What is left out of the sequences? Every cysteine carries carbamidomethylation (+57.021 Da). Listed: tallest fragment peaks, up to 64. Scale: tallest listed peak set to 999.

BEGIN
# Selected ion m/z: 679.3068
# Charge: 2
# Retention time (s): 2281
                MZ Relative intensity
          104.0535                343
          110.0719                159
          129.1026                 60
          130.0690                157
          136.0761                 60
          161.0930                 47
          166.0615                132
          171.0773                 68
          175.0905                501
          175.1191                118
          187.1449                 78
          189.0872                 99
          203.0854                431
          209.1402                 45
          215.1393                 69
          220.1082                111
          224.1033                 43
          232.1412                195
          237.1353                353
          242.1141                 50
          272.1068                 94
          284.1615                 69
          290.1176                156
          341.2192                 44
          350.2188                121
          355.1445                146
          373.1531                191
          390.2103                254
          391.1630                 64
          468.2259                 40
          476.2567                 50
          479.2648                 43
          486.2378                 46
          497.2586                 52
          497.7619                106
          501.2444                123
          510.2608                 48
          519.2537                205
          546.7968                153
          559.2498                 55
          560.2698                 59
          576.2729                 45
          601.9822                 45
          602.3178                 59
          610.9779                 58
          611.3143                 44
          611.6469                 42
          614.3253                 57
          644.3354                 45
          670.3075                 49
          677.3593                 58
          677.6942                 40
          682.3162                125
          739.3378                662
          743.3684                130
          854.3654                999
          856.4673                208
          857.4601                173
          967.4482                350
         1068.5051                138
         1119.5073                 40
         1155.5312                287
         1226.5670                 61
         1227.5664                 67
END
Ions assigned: {"y8": 854.37, "y7": 739.34, "a2": 175.09, "b2": 203.09, "y9": 967.45, "M immonium": 104.05, "y11": 1155.53, "y4": 390.21, "y5": 519.25, "y2": 232.14, "b4-H2O": 373.15, "b3": 290.12, "y10": 1068.51, "y6": 682.32, "y5-H2O": 501.24, "y1": 175.12, "ST internal": 189.09, "b3-H2O": 272.11, "TI-CO internal": 187.14, "TI internal": 215.14, "ST-H2O internal": 171.08, "y12 iso1": 1227.57, "b4": 391.16, "y12": 1226.57, "Y immonium": 136.08, "parent-H2O(2+)": 670.31, "ST-CO internal": 161.09, "b5-H2O": 486.24}
Sequences that fit:
#1 MASTIN[Deamidated]GYEGTGR [confident, 99%]
Modified residues: deamidation on N6; Calculated mass: 1356.5980 Da; Explained intensity: 65%; Cleavages seen: 11 of 12; Taxon: Homo sapiens; Precursor neutral mass: 1356.599 Da

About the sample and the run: The sample is from Homo sapiens. The sample: treatment: SP1 motif DNA; method: label-free; digestion: trypsin and LysC. The technique used to fragment the peptides was HCD.